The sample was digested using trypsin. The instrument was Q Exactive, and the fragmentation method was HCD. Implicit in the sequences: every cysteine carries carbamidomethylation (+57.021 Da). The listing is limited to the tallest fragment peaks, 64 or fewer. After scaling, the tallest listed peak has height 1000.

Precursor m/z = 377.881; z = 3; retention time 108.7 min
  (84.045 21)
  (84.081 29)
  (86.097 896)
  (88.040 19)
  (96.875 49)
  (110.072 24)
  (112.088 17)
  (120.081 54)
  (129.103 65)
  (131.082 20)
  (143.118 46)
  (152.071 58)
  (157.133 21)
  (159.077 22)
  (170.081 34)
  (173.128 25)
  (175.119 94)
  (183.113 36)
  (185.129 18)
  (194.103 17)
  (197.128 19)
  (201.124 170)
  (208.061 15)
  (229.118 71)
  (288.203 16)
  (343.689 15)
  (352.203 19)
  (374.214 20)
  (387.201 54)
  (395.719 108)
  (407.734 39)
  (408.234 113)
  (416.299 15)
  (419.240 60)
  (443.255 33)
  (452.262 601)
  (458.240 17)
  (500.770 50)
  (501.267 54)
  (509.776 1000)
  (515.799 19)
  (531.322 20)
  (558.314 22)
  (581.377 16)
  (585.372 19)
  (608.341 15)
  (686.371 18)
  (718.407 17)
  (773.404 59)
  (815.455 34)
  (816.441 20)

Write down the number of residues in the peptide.
Length: 9 residues.

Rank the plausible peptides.
* IDLSQRPFR, probability 99%

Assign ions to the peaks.
175.119 -> y1 | 419.240 -> y3 | 352.203 -> y5++ | 395.719 -> y6++ | 452.262 -> y7++ | 509.776 -> y8++ | 229.118 -> b2 | 558.314 -> y4-NH3 | 686.371 -> y5-NH3 | 343.689 -> y5-NH3++ | 773.404 -> y6-NH3 | 443.255 -> y7-H2O++ | 500.770 -> y8-H2O++ | 501.267 -> y8-NH3++ | 201.124 -> a2 | 84.045 -> immonium Q-NH3 | 86.097 -> immonium L/I | 88.040 -> immonium D | 112.088 -> immonium R-NH3 | 120.081 -> immonium F